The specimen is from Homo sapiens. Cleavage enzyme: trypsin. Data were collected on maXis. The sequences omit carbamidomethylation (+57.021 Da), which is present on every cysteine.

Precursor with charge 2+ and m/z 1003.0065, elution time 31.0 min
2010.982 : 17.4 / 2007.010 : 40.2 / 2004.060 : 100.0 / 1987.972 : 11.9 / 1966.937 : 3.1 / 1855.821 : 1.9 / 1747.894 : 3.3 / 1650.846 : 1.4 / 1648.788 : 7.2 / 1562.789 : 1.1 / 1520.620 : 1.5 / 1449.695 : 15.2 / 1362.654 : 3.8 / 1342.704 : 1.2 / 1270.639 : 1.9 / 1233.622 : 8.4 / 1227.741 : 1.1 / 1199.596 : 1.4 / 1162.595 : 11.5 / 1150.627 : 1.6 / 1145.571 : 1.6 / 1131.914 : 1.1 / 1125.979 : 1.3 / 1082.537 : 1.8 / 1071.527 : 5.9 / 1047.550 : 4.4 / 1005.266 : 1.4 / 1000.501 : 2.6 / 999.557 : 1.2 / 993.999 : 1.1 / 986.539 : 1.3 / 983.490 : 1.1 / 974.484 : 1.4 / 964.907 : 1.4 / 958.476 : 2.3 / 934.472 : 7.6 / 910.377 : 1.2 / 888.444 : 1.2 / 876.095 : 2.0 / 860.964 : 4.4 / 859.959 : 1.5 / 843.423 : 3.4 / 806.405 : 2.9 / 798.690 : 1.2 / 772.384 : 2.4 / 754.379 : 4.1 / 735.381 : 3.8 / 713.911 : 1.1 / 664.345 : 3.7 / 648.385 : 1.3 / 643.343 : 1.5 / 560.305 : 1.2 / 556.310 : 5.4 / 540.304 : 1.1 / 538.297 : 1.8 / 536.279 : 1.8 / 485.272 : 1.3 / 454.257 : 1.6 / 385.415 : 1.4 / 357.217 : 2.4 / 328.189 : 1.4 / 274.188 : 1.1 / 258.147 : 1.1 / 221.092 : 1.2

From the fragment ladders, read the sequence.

From precursor m/z 1003.0065 and charge 2+, the neutral mass comes to 2003.998 Da.

The y series goes from the C-terminus, and its starting value is water plus a proton (19.018):
y2 274.188: +255.170 = a gap consistent with R + V
y4 536.279: +262.091 = a gap consistent with D + F, or M + M
y5 664.345: +128.066 = Q
y6 735.381: +71.036 = A
y7 806.405: +71.024 = A
y8 934.472: +128.067 = Q
y9 1047.550: +113.078 = L/I
y10 1162.595: +115.045 = perhaps D
y11 1233.622: +71.027 = A
y12 1362.654: +129.032 = E
y13 1449.695: +87.041 = S
y15 1648.788: +199.093 = a gap consistent with A + Q
From the last y ion to the intact peptide (MH+): 356.22 = a gap that this step does not resolve

The b ladder begins at 1.007 (a proton) and is read from the N-terminus:
b ion 258.147: +257.140 = a gap consistent with E + K, or R + T
b ion 357.217: +99.070 = V
b ion 485.272: +128.055 = Q
b ion 556.310: +71.038 = A
b ion 643.343: +87.033 = S
b ion 772.384: +129.041 = E
b ion 843.423: +71.039 = A
b ion 1071.527: +228.104 = a gap consistent with D + L/I, or E + V, or M + P, or N + N
b ion 1199.596: +128.069 = Q
b ion 1270.639: +71.043 = A

Result: [gap 257.140]VQASEA[gap 115.045]LQAAQ[gap 262.091][gap 255.170], incomplete where a mass is shown. L = Leu or Ile.

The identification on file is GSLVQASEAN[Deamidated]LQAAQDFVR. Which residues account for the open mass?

257.140 = GSL (calculated 257.138)
115.045 = N[Deamidated] (calculated 115.027)
262.091 = DF (calculated 262.095)
255.170 = VR (calculated 255.170)
Peptide mass: 2003.991 Da (calculated).

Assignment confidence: 99%
Marked peaks:
m/z 274.188: y2+ +VR
m/z 536.279: y4+ +DF
m/z 664.345: y5+ +Q
m/z 735.381: y6+ +A
m/z 806.405: y7+ +A
m/z 934.472: y8+ +Q
m/z 1047.550: y9+ +L
m/z 1162.595: y10+ +N[Deamidated]
m/z 1233.622: y11+ +A
m/z 1362.654: y12+ +E
m/z 1449.695: y13+ +S
m/z 1648.788: y15+ +QA
m/z 1747.894: y16+ +V
m/z 974.484: y18++ +SL
m/z 258.147: b3+ +GSL
m/z 357.217: b4+ +V
m/z 485.272: b5+ +Q
m/z 556.310: b6+ +A
m/z 643.343: b7+ +S
m/z 772.384: b8+ +E
m/z 843.423: b9+ +A
m/z 1071.527: b11+ +N[Deamidated]L
m/z 1199.596: b12+ +Q
m/z 1270.639: b13+ +A
m/z 1145.571: y10-NH3+
m/z 538.297: b6-H2O+
m/z 754.379: b8-H2O+
m/z 993.999: precursor-H2O++